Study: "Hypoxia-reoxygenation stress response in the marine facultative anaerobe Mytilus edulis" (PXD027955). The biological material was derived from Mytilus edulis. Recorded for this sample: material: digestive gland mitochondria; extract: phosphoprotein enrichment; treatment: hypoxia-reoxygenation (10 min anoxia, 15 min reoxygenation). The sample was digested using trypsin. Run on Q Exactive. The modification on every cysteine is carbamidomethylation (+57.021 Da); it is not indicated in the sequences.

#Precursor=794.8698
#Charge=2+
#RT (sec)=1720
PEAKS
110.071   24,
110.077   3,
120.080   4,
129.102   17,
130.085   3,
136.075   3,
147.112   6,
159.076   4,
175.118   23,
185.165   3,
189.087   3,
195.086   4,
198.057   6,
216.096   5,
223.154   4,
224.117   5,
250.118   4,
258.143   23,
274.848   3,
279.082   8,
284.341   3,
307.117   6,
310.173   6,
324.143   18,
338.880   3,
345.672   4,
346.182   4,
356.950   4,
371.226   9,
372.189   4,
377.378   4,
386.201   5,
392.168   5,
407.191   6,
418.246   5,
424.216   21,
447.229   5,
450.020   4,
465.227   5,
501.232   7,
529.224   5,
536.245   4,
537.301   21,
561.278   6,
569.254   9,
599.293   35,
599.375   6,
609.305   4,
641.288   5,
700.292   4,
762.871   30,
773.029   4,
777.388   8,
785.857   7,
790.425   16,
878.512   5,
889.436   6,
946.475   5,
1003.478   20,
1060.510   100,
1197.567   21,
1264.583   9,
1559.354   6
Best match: M[Oxidation]MLHGGGSQLNTGNR
Estimated probability: 65%
Alternative assignments: MM[Oxidation]LHGGGSQLNTGNR, probability 35%
The doubt is over which residue is modified.
From protein: Carnitine O-acetyltransferase (MEDL_67264, A0A8S3VE65)
Precursor neutral mass: 1587.725 Da
Fragment annotation (top candidate): H immonium = 110.071, int TG = 159.076, y1 = 175.118, int HG = 195.086, int SQ = 216.096, b2 = 279.082, y3 = 346.182, int GSQL = 386.201, b3 = 392.168, y4 = 447.229, y9-NH3++ = 465.227, a4 = 501.232, b4 = 529.224, y5 = 561.278, y12++ = 599.293, b7 = 700.292, p-CH4SO++ = 762.871, p-H2O++ = 785.857, y8 = 889.436, y9 = 946.475, y10 = 1003.478, y11 = 1060.510, y12 = 1197.567